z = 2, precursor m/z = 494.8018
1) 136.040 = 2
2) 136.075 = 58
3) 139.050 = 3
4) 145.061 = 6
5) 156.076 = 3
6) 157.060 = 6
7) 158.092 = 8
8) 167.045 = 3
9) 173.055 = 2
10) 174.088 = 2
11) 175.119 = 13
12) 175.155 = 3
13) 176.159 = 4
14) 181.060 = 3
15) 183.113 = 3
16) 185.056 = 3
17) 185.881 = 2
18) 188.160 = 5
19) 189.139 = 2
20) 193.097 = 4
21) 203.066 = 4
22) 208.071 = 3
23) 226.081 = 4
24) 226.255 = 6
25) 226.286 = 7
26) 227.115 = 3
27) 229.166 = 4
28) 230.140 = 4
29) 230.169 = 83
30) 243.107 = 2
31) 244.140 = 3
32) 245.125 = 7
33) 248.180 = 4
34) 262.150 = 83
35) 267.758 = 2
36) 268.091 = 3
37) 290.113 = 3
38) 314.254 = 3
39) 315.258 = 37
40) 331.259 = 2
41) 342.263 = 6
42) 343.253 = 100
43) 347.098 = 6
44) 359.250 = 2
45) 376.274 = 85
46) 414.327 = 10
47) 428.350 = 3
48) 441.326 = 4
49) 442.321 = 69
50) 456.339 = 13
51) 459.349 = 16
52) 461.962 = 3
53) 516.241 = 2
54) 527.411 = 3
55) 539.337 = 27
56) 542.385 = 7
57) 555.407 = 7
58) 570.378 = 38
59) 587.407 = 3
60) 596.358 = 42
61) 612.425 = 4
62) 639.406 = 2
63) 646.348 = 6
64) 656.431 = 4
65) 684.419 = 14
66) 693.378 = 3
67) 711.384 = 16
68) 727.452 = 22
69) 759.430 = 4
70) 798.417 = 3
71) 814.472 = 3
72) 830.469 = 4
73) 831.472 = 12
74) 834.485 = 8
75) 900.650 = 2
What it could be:
  [+229.1629]-ILVGDSR 80%
  [+229.1629]-LLVGDSR 15%
These differ only by I and L, which have the same mass.
Observed mass: 987.589 Da
Fragment assignments (best match): 175.12 -> y1 +R, 262.15 -> y2 +S, 646.35 -> y6, 343.25 -> b1 +[+229.1629]-I, 456.34 -> b2 +L, 555.41 -> b3 +V, 612.43 -> b4 +G, 727.45 -> b5 +D, 158.09 -> y1-17, 244.14 -> y2-18, 245.13 -> y2-17, 516.24 -> y5-17, 315.26 -> a1, 527.41 -> a3, 230.17 -> whole tag

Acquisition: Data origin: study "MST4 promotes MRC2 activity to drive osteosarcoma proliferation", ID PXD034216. In terms of species, the sample is from Homo sapiens. Sample conditions: strain: SaOS-2; material: osteosarcoma cells; tmt mix: MST4 overexpression and empty vector control, three replicates each. Protease used: trypsin. Instrument: Orbitrap Fusion; fragmentation: HCD.